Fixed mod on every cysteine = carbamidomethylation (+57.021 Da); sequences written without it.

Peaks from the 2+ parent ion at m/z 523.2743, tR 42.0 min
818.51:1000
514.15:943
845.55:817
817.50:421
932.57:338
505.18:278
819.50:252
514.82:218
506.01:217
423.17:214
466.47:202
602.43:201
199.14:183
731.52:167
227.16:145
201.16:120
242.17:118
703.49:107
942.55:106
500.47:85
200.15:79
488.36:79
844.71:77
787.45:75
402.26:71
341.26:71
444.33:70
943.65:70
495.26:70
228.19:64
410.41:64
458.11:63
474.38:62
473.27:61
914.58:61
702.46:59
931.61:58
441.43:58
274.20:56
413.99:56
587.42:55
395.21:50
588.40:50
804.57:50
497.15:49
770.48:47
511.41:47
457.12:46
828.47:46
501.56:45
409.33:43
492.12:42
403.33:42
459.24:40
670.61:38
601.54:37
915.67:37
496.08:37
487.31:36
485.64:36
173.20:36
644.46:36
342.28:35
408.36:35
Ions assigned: {"a2": 173.20, "b2": 201.16, "y2": 242.17, "y3": 341.26, "y7(2+)": 423.17, "b4": 444.33, "y4": 488.36, "precursor-H2O(2+)": 514.15, "y5": 602.43, "y6": 731.52, "b7-NH3": 787.45, "b7": 804.57, "y7-NH3": 828.47, "y7": 845.55, "y8-H2O": 914.58, "y8-H2O+i": 915.67, "y8": 932.57}
Proposed peptides:
1. LSNENFVSK(+8.01) (prob. 99%)
PTMs: a heavy SILAC label on K9
Formula: C39[13C]6H72N10[15N]2O16
Calculated mass: 1044.5331 Da
Precursor mass error: +0.9 ppm
Cleavages seen: 7 of 8
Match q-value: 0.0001
Neutral mass: 1044.534 Da
Residues whose order the peaks leave open: S8-K9

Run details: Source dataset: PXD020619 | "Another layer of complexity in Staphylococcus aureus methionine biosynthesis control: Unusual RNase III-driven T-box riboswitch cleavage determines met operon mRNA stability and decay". Organism(s): Staphylococcus aureus subsp. aureus str. Newman. Cleavage enzyme: trypsin. Tandem mass spectra were obtained by CID. Fragment masses are of low resolution, good to about 0.5 m/z.